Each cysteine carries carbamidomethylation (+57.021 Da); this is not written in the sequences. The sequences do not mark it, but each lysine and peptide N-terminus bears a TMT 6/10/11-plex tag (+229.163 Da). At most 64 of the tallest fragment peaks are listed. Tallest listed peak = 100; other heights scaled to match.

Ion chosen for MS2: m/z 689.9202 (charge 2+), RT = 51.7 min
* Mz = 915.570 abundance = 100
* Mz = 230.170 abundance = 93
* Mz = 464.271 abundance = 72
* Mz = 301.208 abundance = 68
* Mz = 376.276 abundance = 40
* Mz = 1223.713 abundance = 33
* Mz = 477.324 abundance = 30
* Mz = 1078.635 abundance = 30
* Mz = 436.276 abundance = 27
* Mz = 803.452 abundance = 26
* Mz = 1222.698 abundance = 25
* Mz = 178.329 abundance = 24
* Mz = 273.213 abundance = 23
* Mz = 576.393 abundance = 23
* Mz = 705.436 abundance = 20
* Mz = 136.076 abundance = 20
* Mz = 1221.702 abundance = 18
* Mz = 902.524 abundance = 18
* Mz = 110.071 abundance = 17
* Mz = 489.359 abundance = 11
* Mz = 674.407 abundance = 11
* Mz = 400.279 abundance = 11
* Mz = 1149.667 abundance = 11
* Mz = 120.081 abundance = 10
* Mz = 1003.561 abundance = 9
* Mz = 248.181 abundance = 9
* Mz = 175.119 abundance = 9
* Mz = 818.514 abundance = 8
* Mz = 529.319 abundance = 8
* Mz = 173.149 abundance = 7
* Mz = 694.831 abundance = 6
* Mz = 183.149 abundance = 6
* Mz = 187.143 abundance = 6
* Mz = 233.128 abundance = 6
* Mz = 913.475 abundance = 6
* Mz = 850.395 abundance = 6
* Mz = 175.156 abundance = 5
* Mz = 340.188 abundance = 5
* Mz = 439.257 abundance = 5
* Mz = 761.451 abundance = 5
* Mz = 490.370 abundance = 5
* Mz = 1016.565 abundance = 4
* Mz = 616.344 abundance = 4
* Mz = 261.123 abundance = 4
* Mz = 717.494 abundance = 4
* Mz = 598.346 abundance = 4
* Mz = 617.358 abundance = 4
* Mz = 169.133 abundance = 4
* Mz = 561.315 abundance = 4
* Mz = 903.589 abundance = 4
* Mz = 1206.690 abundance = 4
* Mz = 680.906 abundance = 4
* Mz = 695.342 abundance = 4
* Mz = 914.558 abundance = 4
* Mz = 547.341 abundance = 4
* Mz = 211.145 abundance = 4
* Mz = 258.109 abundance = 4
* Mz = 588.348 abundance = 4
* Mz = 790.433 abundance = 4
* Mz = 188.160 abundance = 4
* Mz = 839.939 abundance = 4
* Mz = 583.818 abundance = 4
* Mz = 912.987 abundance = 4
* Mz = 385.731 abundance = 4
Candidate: AYPLEVTK
Match probability: 99%
Modified residues: only the fixed ones; Molecular formula: C59[13C]8H109N11[15N]2O17; Mass error: -1.1 ppm; Matched intensity: 67%; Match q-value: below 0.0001; From protein: General transcription and DNA repair factor IIH helicase subunit XPD (ERCC2, P18074); Residues the ladder does not order: none
Fragment ions: immonium Y 136.08 | int. PL-CO 183.15 | int. PL 211.15 | cleaved tag 230.17 | int. YP-CO 233.13 | int. YP 261.12 | a1+ 273.21 | b1+ 301.21 | int. PLE 340.19 | y1+ 376.28 | a2+ 436.28 | int. PLEV 439.26 | b2+ 464.27 | y2+ 477.32 | y3+ 576.39 | b4+ 674.41 | y4+ 705.44 | b5+ 803.45 | y5+ 818.51 | b6+ 902.52 | y6+ 915.57 | b7+ 1003.56 | y7+ 1078.64

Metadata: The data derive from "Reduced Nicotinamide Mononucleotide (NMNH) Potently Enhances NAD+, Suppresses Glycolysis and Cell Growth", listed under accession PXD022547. Source species: Homo sapiens. The study tests whether reduced nicotinamide mononucleotide (NMNH) raises NAD+ and NADH more strongly than NMN and how it affects glycolysis, the TCA cycle and cell growth. Proteomics of human cultured cells treated with NMNH or control used TMT sixplex labelling, so each run holds a mix of conditions, apparently split into HPLC fractions. Conditions of this sample: material: cultured cells. Proteolysis was carried out with trypsin. The mass spectrometer used was Orbitrap Fusion Lumos, with HCD as the fragmentation method.